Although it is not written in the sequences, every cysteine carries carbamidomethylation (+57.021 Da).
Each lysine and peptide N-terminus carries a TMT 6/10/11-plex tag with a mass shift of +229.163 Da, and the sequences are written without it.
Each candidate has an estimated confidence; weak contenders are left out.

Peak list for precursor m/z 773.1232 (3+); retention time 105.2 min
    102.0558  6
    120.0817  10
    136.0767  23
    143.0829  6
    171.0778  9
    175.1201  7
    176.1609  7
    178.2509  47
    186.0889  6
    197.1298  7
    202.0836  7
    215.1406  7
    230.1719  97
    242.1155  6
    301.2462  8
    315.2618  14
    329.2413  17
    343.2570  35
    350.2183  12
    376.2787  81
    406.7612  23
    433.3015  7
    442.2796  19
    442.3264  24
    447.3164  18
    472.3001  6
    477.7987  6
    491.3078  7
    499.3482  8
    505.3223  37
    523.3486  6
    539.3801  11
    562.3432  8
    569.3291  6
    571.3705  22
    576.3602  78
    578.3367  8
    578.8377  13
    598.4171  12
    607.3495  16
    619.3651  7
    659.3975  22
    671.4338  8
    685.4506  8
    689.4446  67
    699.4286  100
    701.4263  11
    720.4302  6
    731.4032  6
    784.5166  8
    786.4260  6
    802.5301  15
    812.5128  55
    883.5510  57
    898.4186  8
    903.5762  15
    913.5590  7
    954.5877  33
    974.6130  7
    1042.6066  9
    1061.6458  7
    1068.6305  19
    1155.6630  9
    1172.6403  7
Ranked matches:
1. VIEQIAANSTSATLIAEK (99%)
Monoisotopic mass: 2316.3306 Da; Precursor error: +7.4 ppm; Share of listed intensity explained: 65%; Cleavages seen: 17 of 17; Protein: Methyl-accepting chemotaxis sensory transducer (Dhaf_3774, B8FRN0); Observed mass: 2316.348 Da; Order taken from the database: none
Matched peaks: 376.2787: y1; 505.3223: y2; 576.3602: y3; 689.4446: y4; 802.5301: y5; 903.5762: y6; 974.6130: y7; 1061.6458: y8; 329.2413: b1; 442.3264: b2; 571.3705: b3; 699.4286: b4; 812.5128: b5; 883.5510: b6; 954.5877: b7; 1068.6305: b8; 1155.6630: b9; 671.4338: y4-H2O; 784.5166: y5-H2O; 301.2462: a1; 143.0829: internal AA; 186.0889: internal AN; 197.1298: internal TL-H2O; 202.0836: internal NS; 215.1406: internal TL; 102.0558: immonium E; 230.1719: whole tag

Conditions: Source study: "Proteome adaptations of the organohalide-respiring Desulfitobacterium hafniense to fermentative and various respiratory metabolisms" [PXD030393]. Material from Desulfitobacterium hafniense DCB-2 was analysed. Recorded for this sample: strain: DCB-2; material: cells; extract: OFF-Gel peptide fraction; fraction: 01. Peptides were generated by digestion with trypsin. Recorded with HCD fragmentation (instrument: Orbitrap Fusion Lumos).